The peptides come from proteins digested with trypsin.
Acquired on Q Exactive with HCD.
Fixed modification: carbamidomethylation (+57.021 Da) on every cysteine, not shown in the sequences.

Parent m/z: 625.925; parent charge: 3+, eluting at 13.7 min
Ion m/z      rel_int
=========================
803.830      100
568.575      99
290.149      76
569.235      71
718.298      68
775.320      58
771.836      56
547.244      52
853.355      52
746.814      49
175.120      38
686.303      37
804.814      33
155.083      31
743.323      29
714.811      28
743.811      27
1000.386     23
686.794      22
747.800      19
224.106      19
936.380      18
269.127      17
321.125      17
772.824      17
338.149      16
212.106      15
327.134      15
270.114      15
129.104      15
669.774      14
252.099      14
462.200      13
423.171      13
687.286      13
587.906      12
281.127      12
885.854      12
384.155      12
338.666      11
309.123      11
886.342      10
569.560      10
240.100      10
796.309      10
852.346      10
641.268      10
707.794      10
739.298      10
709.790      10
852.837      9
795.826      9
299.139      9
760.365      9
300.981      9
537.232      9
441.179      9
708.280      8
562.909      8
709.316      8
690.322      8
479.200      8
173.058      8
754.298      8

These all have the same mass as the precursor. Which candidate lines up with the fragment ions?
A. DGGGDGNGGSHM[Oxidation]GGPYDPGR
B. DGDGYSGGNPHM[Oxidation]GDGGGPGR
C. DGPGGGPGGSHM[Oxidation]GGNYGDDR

Candidate C, DGPGGGPGGSHM[Oxidation]GGNYGDDR.

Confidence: 99%
Labelled peaks: y1 (175.120), y2 (290.149), y4 (462.200), y8 (853.355), y9 (1000.386), y12^2+ (641.268), y13^2+ (669.774), y14^2+ (718.298), y15^2+ (746.814), y16^2+ (775.320), y17^2+ (803.830), y18^2+ (852.346), y18^3+ (568.575), b2 (173.058), b3 (270.114), b4 (327.134), b5 (384.155), b6 (441.179), b10 (739.298), b14^2+ (569.235), b16^2+ (707.794), y14-NH3^2+ (709.790), y15-CH4SO^2+ (714.811), y16-CH4SO^2+ (743.323), b3-H2O (252.099), b4-H2O (309.123), b6-H2O (423.171), a4 (299.139), internal GPG (212.106), internal GPGG (269.127)